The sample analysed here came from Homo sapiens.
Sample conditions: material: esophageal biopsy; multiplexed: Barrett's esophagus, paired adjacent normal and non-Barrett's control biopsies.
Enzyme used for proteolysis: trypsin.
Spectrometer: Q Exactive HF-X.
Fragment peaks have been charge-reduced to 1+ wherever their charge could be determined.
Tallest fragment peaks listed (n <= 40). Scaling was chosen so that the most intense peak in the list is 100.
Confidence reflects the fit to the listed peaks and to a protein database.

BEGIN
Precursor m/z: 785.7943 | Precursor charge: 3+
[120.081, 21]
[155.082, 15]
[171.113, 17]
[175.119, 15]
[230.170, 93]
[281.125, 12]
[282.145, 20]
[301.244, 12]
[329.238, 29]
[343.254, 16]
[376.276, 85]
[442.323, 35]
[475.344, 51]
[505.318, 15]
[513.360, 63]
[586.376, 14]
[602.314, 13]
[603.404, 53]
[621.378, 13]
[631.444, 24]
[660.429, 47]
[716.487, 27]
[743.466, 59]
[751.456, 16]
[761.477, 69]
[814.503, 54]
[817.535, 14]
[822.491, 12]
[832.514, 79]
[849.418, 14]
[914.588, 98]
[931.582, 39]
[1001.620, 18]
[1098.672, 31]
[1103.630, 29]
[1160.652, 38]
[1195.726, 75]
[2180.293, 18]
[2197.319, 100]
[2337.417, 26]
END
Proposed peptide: (tmt)-VLAFTAVGDGPPSPTIQVK(tmt) (0.99)
Formula: C103[13C]8H181N23[15N]2O30
Precursor mass error: -0.2 ppm
Matched intensity: 80%
Bonds covered: 17 of 18
Protein match: Receptor-type tyrosine-protein phosphatase F (PTPRF, P10586)
Residues: 488-506
Taxon: Homo sapiens
Interpreted peaks: {"y1": 376.28, "y2": 475.34, "y3": 603.40, "y4": 716.49, "y5": 817.54, "y6": 914.59, "y7": 1001.62, "y8": 1098.67, "y9": 1195.73, "b1": 329.24, "b2": 442.32, "b3": 513.36, "b4": 660.43, "b5": 761.48, "b6": 832.51, "b7": 931.58, "b9": 1103.63, "b10": 1160.65, "y3-NH3": 586.38, "b5-H2O": 743.47, "b6-H2O": 814.50, "a1": 301.24, "int(GP)": 155.08, "int(AV)": 171.11, "int(PPS)": 282.15, "imm F": 120.08, "tag ion": 230.17}